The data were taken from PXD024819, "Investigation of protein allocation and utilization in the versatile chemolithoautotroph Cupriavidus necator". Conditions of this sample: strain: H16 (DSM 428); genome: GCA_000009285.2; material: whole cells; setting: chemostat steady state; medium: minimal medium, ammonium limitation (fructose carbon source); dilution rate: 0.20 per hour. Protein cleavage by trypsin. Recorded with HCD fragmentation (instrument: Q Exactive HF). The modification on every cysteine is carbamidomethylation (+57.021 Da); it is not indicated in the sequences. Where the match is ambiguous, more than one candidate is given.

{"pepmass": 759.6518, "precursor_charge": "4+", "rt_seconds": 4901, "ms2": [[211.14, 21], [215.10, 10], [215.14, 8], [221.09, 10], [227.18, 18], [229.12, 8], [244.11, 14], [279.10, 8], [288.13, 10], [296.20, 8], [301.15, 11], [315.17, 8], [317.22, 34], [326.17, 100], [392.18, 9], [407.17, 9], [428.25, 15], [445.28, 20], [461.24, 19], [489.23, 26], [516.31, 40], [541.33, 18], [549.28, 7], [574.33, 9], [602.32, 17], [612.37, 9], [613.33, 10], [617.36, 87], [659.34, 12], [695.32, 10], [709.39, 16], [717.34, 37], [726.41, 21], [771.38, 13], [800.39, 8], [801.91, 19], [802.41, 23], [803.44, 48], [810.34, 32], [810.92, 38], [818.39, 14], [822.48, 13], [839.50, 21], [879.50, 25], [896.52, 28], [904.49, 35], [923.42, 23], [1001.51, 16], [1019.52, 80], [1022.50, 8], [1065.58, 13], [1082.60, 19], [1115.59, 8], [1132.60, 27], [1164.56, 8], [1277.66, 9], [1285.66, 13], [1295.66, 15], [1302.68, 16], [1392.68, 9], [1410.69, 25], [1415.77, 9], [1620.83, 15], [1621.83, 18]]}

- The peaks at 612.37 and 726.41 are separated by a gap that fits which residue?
  The peaks are 114.04 apart, matching asparagine (N) with residue mass 114.04.

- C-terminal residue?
  Lysine, written K.

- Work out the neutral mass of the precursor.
  3034.578 Da, the result of (m/z minus 1.00728) times 4.

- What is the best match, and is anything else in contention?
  {"LLTNVANIGWYGLPLDYLDTWTAQIGK": "99%"}

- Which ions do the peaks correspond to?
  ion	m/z
int LP	211.14
int LT	215.14
int YG	221.09
b2	227.18
int LD	229.12
int GW	244.11
int DY	279.10
int TW	288.13
int TAQ	301.15
int TNV	315.17
y3	317.22
int PLD	326.17
int LDY	392.18
int GWY	407.17
y4-NH3	428.25
y4	445.28
int PLDY	489.23
y5	516.31
b5	541.33
int PLDYL	602.32
b6	612.37
y6	617.36
b7-NH3	709.39
int PLDYLD	717.34
b7	726.41
y14-H2O++	801.91
y14-NH3++	802.41
y7	803.44
y14++	810.92
b8-NH3	822.48
b8	839.50
b9-NH3	879.50
b9	896.52
y8	904.49
y9-H2O	1001.51
y9	1019.52
b10-NH3	1065.58
b10	1082.60
y10	1132.60
y11-H2O	1277.66
b12-NH3	1285.66
y11	1295.66
b12	1302.68
y12-H2O	1392.68
y12	1410.69
b13	1415.77
y14	1620.83
y14 M+1	1621.83